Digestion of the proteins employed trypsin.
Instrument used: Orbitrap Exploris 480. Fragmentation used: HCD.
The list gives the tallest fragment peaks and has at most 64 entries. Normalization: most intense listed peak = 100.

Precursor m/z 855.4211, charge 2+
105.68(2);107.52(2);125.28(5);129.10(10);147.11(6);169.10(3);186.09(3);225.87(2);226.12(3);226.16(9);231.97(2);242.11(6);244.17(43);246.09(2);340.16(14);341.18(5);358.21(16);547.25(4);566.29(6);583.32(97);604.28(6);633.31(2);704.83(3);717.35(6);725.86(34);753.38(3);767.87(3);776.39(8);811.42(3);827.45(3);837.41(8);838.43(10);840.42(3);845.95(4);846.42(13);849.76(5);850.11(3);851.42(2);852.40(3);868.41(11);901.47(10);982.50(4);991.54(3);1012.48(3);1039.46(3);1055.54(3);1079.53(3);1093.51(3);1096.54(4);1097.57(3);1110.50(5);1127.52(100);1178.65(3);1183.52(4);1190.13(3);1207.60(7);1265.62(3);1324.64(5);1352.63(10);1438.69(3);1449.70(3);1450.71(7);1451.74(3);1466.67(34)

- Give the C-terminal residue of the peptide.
  Lysine, written K.

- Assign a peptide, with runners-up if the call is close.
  {"ASTPAWNRQDPQNPK": "99%"}

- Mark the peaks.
  147.11: y1, 244.17: y2, 358.21: y3, 583.32: y5, 982.50: y8, 1096.54: y9, 1450.71: y12, 725.86: y12++, 776.39: y13++, 1012.48: b9, 1127.52: b10, 1352.63: b12, 1466.67: b13, 129.10: y1-H2O, 226.16: y2-H2O, 341.18: y3-NH3, 566.29: y5-NH3, 1079.53: y9-NH3, 1265.62: y10-NH3, 633.31: y10-NH3++, 717.35: y12-NH3++, 767.87: y13-NH3++, 242.11: b3-H2O, 1110.50: b10-NH3, 604.28: b11-NH3++, 1324.64: a12, 1438.69: a13, 846.42: p-H2O++, 169.10: PA internal, 226.12: PQ internal, 340.16: PQN internal, 753.38: PAWNRQ internal

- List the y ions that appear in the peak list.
  y1, y2, y3, y5, y8, y9, y12 and y13.

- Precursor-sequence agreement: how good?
  Error in ppm: -0.3 (calculated m/z 855.4213).

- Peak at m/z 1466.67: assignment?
  That peak, m/z 1466.67, is b13: the first 13 residues (ASTPAWNRQDPQN), charge 1+.